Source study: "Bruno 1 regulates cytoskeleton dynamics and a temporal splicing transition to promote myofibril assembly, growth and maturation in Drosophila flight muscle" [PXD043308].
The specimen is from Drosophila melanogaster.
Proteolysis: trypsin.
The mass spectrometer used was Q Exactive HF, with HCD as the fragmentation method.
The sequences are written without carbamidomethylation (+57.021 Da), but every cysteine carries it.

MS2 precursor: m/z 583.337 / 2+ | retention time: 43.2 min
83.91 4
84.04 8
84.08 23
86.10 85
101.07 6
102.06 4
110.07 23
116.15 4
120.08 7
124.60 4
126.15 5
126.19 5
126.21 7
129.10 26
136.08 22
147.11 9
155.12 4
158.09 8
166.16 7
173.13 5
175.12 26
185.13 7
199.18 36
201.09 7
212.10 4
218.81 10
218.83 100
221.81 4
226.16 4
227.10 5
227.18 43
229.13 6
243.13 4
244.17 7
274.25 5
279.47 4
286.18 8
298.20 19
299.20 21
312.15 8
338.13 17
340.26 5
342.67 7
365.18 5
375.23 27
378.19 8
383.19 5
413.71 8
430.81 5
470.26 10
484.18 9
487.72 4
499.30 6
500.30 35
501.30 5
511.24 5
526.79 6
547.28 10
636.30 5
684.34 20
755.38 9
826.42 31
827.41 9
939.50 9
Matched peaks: y1 +R = 175.12 | y3 +SL = 375.23 | y5 +GN[+0.9840] = 547.28 | y6 +H = 684.34 | y6²⁺ = 342.67 | y7 +A = 755.38 | y7²⁺ = 378.19 | y8 +A = 826.42 | y8²⁺ = 413.71 | y9 +I = 939.50 | y9²⁺ = 470.26 | y10²⁺ +L = 526.79 | b2 +IL = 227.18 | b3 +I = 340.26 | y1-NH3 = 158.09 | a2 = 199.18 | int IA = 185.13 | imm(L/I) = 86.10 | imm(H) = 110.07
Peptide matches: {"ILIAAHGN[+0.9840]SLR": 0.98}
Mods: deamidation on N8; Formula: C51H88N16O15; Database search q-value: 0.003; Measured neutral mass: 1164.659 Da; Residues the ladder does not order: G7-N8, S9-L10